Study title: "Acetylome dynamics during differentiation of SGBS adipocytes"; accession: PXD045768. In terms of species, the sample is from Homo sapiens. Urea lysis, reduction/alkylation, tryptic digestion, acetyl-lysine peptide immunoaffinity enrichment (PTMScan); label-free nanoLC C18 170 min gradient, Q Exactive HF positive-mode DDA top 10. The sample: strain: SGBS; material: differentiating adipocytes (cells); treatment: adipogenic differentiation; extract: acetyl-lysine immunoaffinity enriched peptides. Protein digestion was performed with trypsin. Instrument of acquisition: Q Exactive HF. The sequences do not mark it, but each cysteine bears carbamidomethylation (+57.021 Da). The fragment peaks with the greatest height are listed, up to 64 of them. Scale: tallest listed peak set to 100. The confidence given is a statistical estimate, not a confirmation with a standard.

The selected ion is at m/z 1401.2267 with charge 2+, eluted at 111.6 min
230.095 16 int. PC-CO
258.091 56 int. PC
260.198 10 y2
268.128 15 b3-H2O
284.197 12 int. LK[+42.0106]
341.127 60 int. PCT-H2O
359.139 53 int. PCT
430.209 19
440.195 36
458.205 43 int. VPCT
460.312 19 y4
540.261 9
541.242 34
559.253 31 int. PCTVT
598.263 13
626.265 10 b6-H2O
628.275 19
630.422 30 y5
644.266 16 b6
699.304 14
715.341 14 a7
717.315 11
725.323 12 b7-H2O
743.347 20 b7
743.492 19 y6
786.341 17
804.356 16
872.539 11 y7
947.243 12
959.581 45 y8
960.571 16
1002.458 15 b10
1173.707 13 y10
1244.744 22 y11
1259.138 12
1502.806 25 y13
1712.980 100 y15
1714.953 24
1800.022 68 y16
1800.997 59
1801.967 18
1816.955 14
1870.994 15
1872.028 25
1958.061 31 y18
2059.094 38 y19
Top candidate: GEVPCTVTSASPLEEATLSELK[+42.0106]TVLK (very strong, 99%)
Modified residues: acetylation on K22
Molecular formula: C121H205N29O44S
Theoretical neutral mass: 2800.4416 Da
Precursor mass error: -1.0 ppm
Cleavages seen: 14 of 25
Protein: ATP synthase peripheral stalk subunit OSCP, mitochondrial (ATP5PO, P48047)
Observed mass: 2800.439 Da
Order not fixed by the main ion series: G1-T6, S9-A10, P12-L13, T17-L18, T23-V24, L25-K26